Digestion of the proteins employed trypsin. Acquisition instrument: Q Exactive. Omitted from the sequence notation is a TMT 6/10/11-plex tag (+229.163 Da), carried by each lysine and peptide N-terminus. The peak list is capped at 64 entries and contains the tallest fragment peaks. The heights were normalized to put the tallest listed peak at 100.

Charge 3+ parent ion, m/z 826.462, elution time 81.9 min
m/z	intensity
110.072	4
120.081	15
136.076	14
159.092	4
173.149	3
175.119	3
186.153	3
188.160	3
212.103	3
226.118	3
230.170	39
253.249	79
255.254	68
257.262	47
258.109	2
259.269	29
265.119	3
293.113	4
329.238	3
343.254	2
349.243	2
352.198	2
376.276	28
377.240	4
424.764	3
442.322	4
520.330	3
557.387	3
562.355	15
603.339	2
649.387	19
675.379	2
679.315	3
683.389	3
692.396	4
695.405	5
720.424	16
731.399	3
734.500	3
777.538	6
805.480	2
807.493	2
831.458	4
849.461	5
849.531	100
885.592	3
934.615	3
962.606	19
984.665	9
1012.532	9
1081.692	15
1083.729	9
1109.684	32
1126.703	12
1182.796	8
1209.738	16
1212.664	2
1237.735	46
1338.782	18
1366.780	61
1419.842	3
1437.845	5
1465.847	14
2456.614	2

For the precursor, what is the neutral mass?
2476.364 Da [(m/z − 1.00728) × 3].

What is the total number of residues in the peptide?
The peptide is 14 residues long.

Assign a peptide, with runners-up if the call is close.
FKDIFQEVYEASWK (prob. 99%)

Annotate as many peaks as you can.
{"y1": 376.276, "y2": 562.355, "y3": 649.387, "y4": 720.424, "y5": 849.461, "y6": 1012.532, "b1": 377.240, "b2": 734.500, "b3": 849.531, "b4": 962.606, "b5": 1109.684, "b6": 1237.735, "b7": 1366.780, "b8": 1465.847, "y5-H2O": 831.458, "b7-NH3 2+": 675.379, "a1": 349.243, "a4": 934.615, "a6": 1209.738, "a7": 1338.782, "a8": 1437.845, "int. QE": 258.109, "int. YE-CO": 265.119, "int. YE": 293.113, "Imm-F": 120.081, "Imm-Y": 136.076, "Imm-W": 159.092, "whole tag": 230.170}